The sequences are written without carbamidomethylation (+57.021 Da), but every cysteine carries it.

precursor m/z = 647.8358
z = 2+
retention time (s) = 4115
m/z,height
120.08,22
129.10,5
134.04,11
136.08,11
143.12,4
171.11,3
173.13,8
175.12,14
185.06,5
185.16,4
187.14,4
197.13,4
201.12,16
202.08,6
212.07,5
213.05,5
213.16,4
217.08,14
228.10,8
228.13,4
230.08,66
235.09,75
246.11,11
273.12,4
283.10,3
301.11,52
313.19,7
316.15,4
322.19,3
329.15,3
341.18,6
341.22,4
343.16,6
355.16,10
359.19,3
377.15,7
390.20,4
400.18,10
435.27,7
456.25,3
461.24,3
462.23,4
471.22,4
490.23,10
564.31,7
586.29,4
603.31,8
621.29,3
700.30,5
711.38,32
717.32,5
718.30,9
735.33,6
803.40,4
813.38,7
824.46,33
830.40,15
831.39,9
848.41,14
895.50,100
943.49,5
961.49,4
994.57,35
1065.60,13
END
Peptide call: SGTIFDNILVTD - 90%
PTMs: none; Molecular formula: C57H91N13O21; Theoretical neutral mass: 1293.6452 Da; Precursor mass error: +9.1 ppm; Bond coverage: 8 of 11; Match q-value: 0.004; Peptide ends: one end was not made by the enzyme
Marked peaks:
| m/z | ion |
|---|---|
| 120.08 | immonium F |
| 134.04 | y1 |
| 217.08 | y2-H2O |
| 228.10 | b3-H2O |
| 235.09 | y2 |
| 246.11 | b3 |
| 316.15 | y3-H2O |
| 341.18 | b4-H2O |
| 341.22 | internal NIL |
| 343.16 | internal DNI |
| 359.19 | b4 |
| 377.15 | internal FDN |
| 456.25 | internal DNIL |
| 490.23 | internal IFDN |
| 621.29 | b6 |
| 717.32 | b7-H2O |
| 718.30 | b7-NH3 |
| 735.33 | b7 |
| 830.40 | b8-H2O |
| 831.39 | b8-NH3 |
| 848.41 | b8 |
| 943.49 | b9-H2O |
| 961.49 | b9 |

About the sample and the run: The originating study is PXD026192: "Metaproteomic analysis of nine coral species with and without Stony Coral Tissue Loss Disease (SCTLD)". Protease used: trypsin. Data were collected on Orbitrap Fusion Lumos.